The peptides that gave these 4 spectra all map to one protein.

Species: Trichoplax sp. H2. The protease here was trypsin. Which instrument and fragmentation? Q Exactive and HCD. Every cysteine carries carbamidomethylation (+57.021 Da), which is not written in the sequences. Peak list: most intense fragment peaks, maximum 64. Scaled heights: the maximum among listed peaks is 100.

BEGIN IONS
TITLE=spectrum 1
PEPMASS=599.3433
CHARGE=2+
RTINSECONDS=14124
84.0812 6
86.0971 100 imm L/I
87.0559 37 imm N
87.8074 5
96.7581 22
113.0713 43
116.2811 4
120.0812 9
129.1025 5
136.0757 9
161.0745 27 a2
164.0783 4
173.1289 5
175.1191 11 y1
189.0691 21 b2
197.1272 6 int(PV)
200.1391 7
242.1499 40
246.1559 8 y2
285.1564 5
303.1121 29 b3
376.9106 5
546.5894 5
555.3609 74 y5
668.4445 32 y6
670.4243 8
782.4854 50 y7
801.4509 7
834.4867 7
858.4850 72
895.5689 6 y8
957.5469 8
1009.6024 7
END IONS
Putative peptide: GMNLNLPVIAR (99%)

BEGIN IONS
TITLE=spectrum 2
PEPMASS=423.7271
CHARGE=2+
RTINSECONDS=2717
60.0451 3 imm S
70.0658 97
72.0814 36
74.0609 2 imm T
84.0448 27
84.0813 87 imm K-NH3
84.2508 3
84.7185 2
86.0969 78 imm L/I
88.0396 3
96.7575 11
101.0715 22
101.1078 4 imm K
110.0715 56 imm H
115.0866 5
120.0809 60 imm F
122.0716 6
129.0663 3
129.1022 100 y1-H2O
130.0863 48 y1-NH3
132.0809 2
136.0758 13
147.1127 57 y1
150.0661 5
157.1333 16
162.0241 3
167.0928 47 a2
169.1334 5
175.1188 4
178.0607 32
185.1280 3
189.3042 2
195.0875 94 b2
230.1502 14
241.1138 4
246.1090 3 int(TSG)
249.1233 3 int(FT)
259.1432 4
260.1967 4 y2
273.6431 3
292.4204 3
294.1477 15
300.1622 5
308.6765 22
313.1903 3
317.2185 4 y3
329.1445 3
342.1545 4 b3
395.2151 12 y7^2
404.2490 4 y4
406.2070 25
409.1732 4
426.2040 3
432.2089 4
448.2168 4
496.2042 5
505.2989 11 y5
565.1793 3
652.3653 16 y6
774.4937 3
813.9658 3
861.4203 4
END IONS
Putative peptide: GHFTSGLK (99%)

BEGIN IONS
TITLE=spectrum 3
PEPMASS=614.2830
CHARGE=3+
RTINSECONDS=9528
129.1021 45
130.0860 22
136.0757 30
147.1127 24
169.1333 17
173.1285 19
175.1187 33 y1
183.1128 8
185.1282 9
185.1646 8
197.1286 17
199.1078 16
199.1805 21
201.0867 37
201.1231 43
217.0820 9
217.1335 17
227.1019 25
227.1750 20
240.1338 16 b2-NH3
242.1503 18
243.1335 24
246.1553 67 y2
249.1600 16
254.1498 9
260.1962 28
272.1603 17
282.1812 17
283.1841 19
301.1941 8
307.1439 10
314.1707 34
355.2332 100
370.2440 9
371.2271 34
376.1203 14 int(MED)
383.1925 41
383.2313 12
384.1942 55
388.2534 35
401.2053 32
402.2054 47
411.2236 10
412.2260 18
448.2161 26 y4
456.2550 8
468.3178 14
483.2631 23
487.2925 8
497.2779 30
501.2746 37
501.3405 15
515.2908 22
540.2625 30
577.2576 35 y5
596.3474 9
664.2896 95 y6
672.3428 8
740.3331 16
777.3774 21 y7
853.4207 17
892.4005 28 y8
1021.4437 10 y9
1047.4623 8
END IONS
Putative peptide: QKDVFAMEDLSESDAR (99%)

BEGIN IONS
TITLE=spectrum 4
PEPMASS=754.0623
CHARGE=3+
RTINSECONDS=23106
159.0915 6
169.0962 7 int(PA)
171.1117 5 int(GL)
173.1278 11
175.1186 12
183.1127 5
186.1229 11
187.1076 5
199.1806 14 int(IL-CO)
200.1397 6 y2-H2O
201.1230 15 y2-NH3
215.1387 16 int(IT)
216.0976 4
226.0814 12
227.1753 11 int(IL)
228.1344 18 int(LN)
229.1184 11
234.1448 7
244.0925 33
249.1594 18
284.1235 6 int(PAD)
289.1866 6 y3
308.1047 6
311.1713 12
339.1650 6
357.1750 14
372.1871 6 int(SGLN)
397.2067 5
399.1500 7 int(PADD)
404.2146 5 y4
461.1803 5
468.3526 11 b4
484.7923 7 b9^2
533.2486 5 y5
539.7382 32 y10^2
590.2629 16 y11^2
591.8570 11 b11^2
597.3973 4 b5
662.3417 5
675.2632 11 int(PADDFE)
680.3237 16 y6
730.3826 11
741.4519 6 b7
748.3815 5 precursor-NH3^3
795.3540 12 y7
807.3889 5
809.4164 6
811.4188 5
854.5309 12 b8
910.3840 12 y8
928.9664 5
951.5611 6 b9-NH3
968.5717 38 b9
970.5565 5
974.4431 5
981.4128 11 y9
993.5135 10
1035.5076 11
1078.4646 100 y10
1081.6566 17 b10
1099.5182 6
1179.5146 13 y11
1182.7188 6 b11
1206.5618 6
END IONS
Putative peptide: KILLESGLNITPADDFEDAAK (99%)

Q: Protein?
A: Succinate--CoA ligase [GDP-forming] subunit beta, mitochondrial (TRIADDRAFT_55336, B3RUL6, Trichoplax adhaerens).

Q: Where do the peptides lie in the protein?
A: GHFTSGLK (90-97), QKDVFAMEDLSESDAR (266-281), GMNLNLPVIAR (378-388), KILLESGLNITPADDFEDAAK (399-419).

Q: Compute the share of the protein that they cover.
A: They cover 56 of 426 residues (13%).